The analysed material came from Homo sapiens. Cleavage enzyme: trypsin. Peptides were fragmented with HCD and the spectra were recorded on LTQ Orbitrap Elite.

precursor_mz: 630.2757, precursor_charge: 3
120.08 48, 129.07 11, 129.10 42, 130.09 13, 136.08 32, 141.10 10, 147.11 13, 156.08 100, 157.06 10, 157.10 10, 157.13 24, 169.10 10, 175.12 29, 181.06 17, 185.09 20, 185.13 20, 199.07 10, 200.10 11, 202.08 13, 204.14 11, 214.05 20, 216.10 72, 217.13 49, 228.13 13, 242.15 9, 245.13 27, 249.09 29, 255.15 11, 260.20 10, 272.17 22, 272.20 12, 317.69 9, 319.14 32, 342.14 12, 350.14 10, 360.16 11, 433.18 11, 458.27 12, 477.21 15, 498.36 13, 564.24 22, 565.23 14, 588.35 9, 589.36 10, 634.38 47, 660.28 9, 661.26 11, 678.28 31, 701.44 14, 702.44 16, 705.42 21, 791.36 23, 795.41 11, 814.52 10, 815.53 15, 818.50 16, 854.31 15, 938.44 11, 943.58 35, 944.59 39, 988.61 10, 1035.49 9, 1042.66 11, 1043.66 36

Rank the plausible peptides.
TM(+15.99)TTNSSDPFLNSGTYH (secure, 99%)

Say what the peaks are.
F immonium = 120.08, Y immonium = 136.08, y1 = 156.08, b2-CH4SO = 185.09, b2 = 249.09, y2 = 319.14, b3 = 350.14, int. DPF = 360.16, b4-H2O = 433.18, y4 = 477.21, y5 = 564.24, b5 = 565.23, y6-H2O = 660.28, y6-NH3 = 661.26, y6 = 678.28, y7 = 791.36, y8 = 938.44, y9 = 1035.49